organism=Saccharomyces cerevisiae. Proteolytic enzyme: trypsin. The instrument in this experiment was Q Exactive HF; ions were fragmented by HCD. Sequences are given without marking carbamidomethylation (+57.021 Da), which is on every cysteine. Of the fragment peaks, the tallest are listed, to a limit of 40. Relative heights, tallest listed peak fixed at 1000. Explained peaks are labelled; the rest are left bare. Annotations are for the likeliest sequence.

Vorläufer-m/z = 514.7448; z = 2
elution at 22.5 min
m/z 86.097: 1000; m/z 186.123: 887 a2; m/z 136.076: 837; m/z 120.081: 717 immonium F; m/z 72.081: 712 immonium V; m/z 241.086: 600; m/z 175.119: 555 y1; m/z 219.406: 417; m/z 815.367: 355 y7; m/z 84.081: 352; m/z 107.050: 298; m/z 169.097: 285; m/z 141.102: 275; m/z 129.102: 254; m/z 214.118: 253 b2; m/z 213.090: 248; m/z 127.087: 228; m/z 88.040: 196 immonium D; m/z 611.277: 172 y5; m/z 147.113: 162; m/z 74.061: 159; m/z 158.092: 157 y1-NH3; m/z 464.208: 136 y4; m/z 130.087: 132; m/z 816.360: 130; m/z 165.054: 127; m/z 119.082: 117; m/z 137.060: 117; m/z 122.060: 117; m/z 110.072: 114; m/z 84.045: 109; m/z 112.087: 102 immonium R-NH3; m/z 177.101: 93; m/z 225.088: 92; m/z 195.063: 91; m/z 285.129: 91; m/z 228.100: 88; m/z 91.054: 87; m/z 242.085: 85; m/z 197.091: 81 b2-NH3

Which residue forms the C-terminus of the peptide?
R (arginine).

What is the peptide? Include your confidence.
NVGFFSSDR - 99%

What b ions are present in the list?
b2.

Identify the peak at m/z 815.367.
The signal at m/z 815.367 corresponds to y7, namely the last 7 residues (GFFSSDR), charge 1+.

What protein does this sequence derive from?
Glycogen phosphorylase (GPH1, P06738), residues 878 to 886.